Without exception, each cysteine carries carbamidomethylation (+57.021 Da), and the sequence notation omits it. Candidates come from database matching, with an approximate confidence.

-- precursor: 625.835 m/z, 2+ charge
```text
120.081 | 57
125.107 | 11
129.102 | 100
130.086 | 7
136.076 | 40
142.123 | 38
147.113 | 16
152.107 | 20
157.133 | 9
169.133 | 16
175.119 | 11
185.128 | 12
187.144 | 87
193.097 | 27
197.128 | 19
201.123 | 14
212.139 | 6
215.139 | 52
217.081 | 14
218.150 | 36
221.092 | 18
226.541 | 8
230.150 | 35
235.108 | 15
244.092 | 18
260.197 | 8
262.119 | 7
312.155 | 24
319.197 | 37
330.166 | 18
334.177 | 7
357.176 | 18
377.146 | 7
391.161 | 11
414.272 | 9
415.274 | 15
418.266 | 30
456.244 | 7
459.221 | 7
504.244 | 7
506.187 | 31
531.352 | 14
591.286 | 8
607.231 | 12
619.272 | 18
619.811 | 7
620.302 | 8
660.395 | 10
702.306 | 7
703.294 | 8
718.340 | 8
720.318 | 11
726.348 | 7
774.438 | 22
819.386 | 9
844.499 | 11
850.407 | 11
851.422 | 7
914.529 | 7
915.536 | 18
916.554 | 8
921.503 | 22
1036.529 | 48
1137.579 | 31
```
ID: LTDFNEIVTKA (99%)
Chemical formula: C56H91N13O19
Calculated monoisotopic mass: 1249.6554 Da
Matched intensity: 58%
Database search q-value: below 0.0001
Protein match: ABC-type dipeptide transport system, periplasmic component (Ferpe_1462, H9UDD8)
Position in protein: 474-484
Species: Fervidobacterium pennivorans
Residues the ladder does not order: K10-A11
Fragment assignments: 120.08 -> immonium F | 187.14 -> a2 | 197.13 -> b2-H2O | 201.12 -> y2-NH3 | 212.14 -> int. TK-H2O | 215.14 -> b2 | 217.08 -> int. TD | 218.15 -> y2 | 230.15 -> int. TK | 244.09 -> int. NE | 262.12 -> int. FN | 312.16 -> b3-H2O | 319.20 -> y3 | 330.17 -> b3 | 357.18 -> int. NEI | 377.15 -> int. DFN | 391.16 -> int. FNE | 418.27 -> y4 | 456.24 -> int. NEIV | 459.22 -> b4-H2O | 504.24 -> int. FNEI | 506.19 -> int. DFNE | 531.35 -> y5 | 660.40 -> y6 | 702.31 -> b6-H2O | 703.29 -> b6-NH3 | 720.32 -> b6 | 774.44 -> y7 | 921.50 -> y8 | 1036.53 -> y9 | 1137.58 -> y10

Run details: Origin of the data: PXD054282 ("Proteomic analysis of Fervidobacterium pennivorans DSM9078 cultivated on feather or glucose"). The sample is from Fervidobacterium pennivorans DSM 9078. Conditions of this sample: strain: DSM 9078; genome: CP003260. Protein digestion was performed with trypsin. MS used: Orbitrap Exploris 480.